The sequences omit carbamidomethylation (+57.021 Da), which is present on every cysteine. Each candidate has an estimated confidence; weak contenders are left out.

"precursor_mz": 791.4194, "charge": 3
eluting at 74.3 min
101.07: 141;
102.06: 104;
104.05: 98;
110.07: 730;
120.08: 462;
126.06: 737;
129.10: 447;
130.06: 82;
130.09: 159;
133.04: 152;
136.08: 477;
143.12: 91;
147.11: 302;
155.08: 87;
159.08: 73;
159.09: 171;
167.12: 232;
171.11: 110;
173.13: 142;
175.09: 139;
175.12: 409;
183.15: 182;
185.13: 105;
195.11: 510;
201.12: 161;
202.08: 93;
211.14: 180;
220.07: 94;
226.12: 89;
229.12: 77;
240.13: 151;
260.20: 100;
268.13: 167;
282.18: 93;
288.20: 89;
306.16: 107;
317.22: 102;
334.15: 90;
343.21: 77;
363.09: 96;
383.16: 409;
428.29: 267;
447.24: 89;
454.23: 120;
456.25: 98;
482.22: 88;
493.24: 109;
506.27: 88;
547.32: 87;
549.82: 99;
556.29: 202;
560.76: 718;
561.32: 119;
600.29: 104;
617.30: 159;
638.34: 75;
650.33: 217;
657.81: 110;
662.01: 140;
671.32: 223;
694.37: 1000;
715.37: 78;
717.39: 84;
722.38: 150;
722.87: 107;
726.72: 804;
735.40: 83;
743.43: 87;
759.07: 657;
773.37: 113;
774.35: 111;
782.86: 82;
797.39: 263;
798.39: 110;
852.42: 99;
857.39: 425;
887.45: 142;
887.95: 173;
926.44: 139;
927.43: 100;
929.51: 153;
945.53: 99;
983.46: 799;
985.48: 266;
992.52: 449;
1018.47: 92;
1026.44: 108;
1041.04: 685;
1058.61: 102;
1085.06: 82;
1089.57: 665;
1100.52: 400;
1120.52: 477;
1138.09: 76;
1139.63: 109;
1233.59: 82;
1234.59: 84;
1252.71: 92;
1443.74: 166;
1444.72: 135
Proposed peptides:
1. PPPPPLAASTPLLHGEFGSYPAR	0.99
Calculated monoisotopic mass: 2371.2325 Da; Mass error: +1.6 ppm; From protein: Sphingosine kinase 2 (SPHK2, Q9NRA0); Protein positions: 39-61; Residues whose order the peaks leave open: P5-L6, A7-T10, P11-L12, G18-S19, P21-A22
Fragment ions: 175.12 [y1] | 343.21 [y3] | 506.27 [y4] | 650.33 [y6] | 797.39 [y7] | 926.44 [y8] | 983.46 [y9] | 1120.52 [y10] | 560.76 [y10^2] | 1233.59 [y11] | 617.30 [y11^2] | 1443.74 [y13] | 722.38 [y13^2] | 887.45 [y17^2] | 992.52 [y19^2] | 1041.04 [y20^2] | 694.37 [y20^3] | 1089.57 [y21^2] | 726.72 [y21^3] | 1138.09 [y22^2] | 759.07 [y22^3] | 195.11 [b2] | 929.51 [b10] | 167.12 [a2] | 282.18 [internal-PLA] | 547.32 [internal-PPPLAA] | 102.06 [E immonium] | 110.07 [H immonium] | 120.08 [F immonium] | 136.08 [Y immonium] | 887.95 [y17^2 13C] | 1234.59 [y11 13C]

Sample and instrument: This sample is of Homo sapiens origin. Spectra were acquired by HCD fragmentation.